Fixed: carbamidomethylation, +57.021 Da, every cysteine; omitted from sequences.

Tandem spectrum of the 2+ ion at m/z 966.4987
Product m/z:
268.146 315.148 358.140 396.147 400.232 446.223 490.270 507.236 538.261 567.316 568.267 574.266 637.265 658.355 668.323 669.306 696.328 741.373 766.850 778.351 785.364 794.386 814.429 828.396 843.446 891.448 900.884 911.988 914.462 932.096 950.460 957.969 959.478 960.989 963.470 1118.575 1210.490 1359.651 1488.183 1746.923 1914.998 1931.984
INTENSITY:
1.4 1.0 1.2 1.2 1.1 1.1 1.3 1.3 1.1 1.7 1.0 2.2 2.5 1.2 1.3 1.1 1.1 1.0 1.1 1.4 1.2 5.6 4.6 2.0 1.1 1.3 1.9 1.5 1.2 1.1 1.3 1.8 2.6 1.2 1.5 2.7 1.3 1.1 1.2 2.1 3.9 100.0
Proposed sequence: NAMKEFGIGGIPIVDENK
Posterior probability: 0.90
Molecular formula: C85H138N22O27S
Monoisotopic mass: 1930.9822 Da
Error: +0.3 ppm
Share of listed intensity explained: 10%
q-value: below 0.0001
Protein: Inosine-5'-monophosphate dehydrogenase (guaB, A0A1M7C5P0)
Protein positions: 115-132
Species: Flavobacterium johnsoniae
Residues whose order the peaks leave open: N1-A2, M3-E5, F6-G7, G9-I11, P12-K18
Interpreted peaks: b5 = 574.266 | b7 = 778.351 | y7 = 814.429 | b8 = 891.448 | precursor-NH3²⁺ = 957.969 | b11 = 1118.575 | y16 = 1746.923

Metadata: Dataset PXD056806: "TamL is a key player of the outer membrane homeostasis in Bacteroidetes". The biological source of the sample is Flavobacterium johnsoniae. Experimental condition: medium: CYE medium. Protease for the digest: trypsin. Source instrument: timsTOF Pro.